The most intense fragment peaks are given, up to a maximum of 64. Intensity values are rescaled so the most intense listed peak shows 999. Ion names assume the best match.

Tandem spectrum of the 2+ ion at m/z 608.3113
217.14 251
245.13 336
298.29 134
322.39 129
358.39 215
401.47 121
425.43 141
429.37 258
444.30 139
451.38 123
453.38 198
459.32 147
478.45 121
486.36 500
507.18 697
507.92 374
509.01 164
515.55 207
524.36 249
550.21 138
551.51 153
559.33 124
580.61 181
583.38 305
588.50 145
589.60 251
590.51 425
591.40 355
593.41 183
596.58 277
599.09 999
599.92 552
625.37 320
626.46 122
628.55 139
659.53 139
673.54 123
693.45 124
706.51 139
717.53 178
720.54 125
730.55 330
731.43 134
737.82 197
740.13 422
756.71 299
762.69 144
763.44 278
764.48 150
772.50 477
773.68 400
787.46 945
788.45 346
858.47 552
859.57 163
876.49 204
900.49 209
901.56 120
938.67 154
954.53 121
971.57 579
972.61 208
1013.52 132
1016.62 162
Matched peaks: parent-H2O++ at 599.09; y7 at 787.46; y9 at 971.57; y8 at 858.47; b5 at 486.36; y7 iso1 at 788.45; b2 at 245.13; y6 at 730.55; y5 at 583.38; b4 at 429.37; a2 at 217.14; b3 at 358.39; y9 iso1 at 972.61; y8 iso1 at 859.57; y3 at 425.43; y6 iso1 at 731.43; b7 at 720.54; b9 at 954.53
Rank 1: MIIAGFSAYSR
How sure: 0.99
Modifications: none; Chemical formula: C55H86N14O15S; Monoisotopic mass: 1214.6118 Da; Matched intensity: 39%; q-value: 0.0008; Precursor neutral mass: 1214.608 Da; Order not shown by the fragments: M1-I2, S10-R11

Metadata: Enzyme used for proteolysis: trypsin. Fragment m/z values are accurate only to about 0.5.